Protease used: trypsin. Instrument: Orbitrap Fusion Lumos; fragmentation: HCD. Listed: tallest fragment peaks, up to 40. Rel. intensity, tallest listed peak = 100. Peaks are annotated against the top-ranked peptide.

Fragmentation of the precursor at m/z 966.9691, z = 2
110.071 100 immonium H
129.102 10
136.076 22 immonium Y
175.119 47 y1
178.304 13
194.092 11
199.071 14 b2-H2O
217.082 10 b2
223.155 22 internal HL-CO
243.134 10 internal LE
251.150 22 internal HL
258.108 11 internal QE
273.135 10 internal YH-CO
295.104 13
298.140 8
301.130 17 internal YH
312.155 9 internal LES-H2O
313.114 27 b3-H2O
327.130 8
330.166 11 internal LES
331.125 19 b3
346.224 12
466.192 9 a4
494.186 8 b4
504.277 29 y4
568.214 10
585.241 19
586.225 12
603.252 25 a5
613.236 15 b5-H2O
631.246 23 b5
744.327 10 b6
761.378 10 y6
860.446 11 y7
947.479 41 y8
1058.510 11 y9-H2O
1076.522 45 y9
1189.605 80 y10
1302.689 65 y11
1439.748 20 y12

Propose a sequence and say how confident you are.
ESNYHLLESVQESLER
Probability: 0.99
Could also be: none found

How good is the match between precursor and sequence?
Calculated m/z 966.9685 implies an error of +0.6 ppm.

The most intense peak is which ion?
The ion at m/z 110.071 is immonium H, corresponding to the immonium ion of histidine.

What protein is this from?
glutamate dehydrogenase [NAD(P)(+)] (GDH, A0A0B5CZE6), residues 456 to 471 (not unique: other genes encoding it, 2).